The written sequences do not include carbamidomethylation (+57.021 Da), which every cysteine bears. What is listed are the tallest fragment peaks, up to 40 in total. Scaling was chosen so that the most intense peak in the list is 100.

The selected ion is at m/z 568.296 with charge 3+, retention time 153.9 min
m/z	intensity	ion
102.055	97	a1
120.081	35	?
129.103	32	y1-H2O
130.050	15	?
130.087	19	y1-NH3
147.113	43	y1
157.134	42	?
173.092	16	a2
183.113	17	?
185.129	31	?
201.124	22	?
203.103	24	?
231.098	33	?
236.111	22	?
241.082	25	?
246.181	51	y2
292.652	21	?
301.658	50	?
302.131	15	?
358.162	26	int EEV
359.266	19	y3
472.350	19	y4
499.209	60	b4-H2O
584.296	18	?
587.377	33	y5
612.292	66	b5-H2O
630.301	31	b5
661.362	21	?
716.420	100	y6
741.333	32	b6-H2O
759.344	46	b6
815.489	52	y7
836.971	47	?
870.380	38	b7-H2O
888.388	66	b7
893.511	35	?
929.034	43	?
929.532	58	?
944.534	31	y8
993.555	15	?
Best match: EARCLEEVEDLIVK
Confidence in the match: 99%
Next best: -
Modified residues: only the fixed ones; Calculated monoisotopic mass: 1701.8607 Da; Share of listed intensity explained: 60%; Cleavages seen: 9 of 13; Protein's organism: Homo sapiens

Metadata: Species sampled: Homo sapiens. The sample: method: Q Exactive, LC-MS/MS. Fragmented by HCD.